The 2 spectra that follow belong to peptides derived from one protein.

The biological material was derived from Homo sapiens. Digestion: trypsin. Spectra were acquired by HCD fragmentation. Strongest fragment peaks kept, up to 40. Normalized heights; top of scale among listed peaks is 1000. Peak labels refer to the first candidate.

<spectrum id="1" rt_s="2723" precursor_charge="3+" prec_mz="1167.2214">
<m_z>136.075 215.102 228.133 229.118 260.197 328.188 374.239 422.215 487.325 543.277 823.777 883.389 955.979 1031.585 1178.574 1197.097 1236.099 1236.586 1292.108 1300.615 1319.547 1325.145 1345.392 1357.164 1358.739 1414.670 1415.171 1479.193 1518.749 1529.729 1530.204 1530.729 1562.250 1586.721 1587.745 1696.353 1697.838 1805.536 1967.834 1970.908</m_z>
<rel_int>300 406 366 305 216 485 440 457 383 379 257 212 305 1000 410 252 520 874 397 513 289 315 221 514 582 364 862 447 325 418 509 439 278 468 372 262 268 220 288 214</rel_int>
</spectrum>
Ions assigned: y2 = 260.20, y3 = 374.24, y4 = 487.33, y9 = 1031.59, y12 = 1358.74, y13 = 1518.75, y20²⁺ = 1178.57, y21²⁺ = 1236.10, y22²⁺ = 1300.62, y23²⁺ = 1357.16, y24²⁺ = 1414.67, y25²⁺ = 1479.19, y26²⁺ = 1529.73, y27²⁺ = 1586.72, b2 = 215.10, b3 = 328.19, b5 = 543.28, y22-NH3²⁺ = 1292.11, b8-NH3 = 883.39, internal IN = 228.13, internal DI = 229.12, immonium Y = 136.08, y24²⁺ isotope = 1415.17
Top candidate: VDINTEDLEDGTC[Carbamidomethyl]RVTYC[Carbamidomethyl]PTEPGNYIINIK, 99%

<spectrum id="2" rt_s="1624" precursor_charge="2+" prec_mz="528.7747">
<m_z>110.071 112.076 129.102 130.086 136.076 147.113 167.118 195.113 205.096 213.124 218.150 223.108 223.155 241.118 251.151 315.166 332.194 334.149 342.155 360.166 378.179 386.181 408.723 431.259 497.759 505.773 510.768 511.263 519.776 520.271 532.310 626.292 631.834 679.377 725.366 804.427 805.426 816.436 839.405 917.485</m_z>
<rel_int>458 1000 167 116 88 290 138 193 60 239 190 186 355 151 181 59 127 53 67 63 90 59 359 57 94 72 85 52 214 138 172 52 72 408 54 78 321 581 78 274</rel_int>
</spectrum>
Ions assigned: y1 = 147.11, y2 = 218.15, y3 = 332.19, y4 = 431.26, y5 = 532.31, y6 = 679.38, y7 = 816.44, y7²⁺ = 408.72, y8 = 917.49, b2 = 241.12, b3 = 378.18, b5 = 626.29, b6 = 725.37, b7 = 839.41, y1-H2O = 129.10, y1-NH3 = 130.09, y3-NH3 = 315.17, b2-H2O = 223.11, b3-H2O = 360.17, a1 = 112.08, a2 = 213.12, precursor-H2O²⁺ = 519.78, precursor-NH3²⁺ = 520.27, internal THF = 386.18, immonium H = 110.07
Top candidate: [Acetyl]-PTHFTVNAK, 99%

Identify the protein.
Filamin-A (FLNA, P21333).